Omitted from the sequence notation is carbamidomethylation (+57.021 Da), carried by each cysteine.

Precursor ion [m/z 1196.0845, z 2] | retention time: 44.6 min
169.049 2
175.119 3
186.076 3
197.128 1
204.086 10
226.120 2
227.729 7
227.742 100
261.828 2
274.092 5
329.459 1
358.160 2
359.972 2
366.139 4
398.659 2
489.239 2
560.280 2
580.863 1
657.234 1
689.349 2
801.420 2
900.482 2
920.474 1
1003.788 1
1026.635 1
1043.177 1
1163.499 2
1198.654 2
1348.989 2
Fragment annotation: 175.119 [y1 +R], 489.239 [y4 +ANE], 560.280 [y5 +A], 801.420 [y7 +LQ], 900.482 [y8 +V], 1198.654 [y11 +AQV], 358.160 [b3 +DEL], 689.349 [b6 +FAL]
Rank 1: DELFALEQSCAQVVLQAANER [90%]
Chemical formula: C101H163N29O36S | Mass error: +0.3 ppm | Explained intensity: 10% | Measured neutral mass: 2390.154 Da | Residues the ladder does not order: D1-L3, F4-L6, E7-C10, A11-V13, L15-Q16, A18-E20

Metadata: The sample was digested using trypsin. Method used for fragmentation: HCD.